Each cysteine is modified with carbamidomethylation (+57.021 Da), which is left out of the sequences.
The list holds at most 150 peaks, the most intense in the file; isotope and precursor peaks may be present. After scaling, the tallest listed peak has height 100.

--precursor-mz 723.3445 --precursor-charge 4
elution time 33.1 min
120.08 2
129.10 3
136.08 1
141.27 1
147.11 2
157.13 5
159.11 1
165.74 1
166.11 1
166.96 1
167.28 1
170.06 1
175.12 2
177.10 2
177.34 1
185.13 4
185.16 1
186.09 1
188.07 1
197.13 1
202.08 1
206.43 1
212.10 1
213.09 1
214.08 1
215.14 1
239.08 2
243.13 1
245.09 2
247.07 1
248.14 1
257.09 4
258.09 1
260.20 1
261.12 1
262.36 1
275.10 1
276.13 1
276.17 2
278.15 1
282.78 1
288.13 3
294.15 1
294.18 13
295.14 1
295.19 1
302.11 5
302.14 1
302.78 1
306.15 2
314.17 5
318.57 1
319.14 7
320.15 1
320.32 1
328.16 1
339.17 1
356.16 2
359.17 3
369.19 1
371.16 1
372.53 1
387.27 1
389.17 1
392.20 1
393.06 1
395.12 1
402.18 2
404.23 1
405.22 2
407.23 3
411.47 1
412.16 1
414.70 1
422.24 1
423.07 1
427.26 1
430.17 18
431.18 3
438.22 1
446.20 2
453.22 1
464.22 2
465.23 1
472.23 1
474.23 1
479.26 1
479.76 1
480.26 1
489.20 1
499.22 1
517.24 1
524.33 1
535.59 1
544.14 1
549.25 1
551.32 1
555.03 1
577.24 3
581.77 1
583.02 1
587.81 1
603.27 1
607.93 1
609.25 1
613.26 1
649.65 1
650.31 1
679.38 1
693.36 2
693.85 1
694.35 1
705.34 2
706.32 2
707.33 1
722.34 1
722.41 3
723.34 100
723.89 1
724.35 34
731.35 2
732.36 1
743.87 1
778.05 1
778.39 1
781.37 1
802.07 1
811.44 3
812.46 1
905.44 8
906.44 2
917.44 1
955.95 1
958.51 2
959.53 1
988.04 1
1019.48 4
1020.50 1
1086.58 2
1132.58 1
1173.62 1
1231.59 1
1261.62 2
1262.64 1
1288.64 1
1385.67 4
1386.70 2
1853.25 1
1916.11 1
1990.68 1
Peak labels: 723.34 = precursor++++, 1385.67 = y12, 811.44 = y7, 958.51 = y8, 120.08 = F immonium, 175.12 = y1, 693.36 = y12++, 1086.58 = y9, 778.39 = y20+++ M+1, 1173.62 = y10, 693.85 = y12++ M+1, 524.33 = y4, 778.05 = y20+++, 694.35 = y12++ M+2, 387.27 = y3, 1288.64 = y11, 743.87 = y13++
Top hit: (+42.01)-GSSVDAPPRPCHTTPDSQFGTEHVLR (prob. 90%)
Molecular formula: C122H188N38O42S
Share of listed intensity explained: 35%
Protein match: Extended synaptotagmin-1 (ESYT1, Q9BSJ8)
Protein's organism: Homo sapiens
Neutral mass: 2889.349 Da
Order not shown by the fragments: G1-A6, P7-T13, G20-E22, V24-L25

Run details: The sample material stems from Homo sapiens. Protease: trypsin. The data were collected using HCD fragmentation.